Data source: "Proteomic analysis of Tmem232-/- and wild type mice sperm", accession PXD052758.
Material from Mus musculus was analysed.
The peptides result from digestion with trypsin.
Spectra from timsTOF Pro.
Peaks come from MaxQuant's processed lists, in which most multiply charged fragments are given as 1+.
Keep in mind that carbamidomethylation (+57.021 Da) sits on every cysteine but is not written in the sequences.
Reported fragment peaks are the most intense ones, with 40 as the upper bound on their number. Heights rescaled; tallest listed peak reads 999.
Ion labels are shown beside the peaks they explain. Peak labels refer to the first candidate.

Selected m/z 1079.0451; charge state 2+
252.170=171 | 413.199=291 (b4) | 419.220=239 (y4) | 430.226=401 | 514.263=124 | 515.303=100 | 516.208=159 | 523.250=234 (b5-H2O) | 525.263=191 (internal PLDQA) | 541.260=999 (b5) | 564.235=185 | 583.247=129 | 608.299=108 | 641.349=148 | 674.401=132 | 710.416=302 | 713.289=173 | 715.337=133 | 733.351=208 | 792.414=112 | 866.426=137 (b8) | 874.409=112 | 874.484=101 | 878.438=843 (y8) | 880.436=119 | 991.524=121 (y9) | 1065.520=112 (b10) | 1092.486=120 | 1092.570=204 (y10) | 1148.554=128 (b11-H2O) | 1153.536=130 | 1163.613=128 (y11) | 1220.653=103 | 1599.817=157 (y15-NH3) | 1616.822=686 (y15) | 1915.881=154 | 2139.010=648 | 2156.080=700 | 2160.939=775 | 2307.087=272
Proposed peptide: [Delta:H(2)C(2)]-LGTDQPLDQATISLQMGTNK
Chance of being right: 35%
Measured neutral mass: 2156.076 Da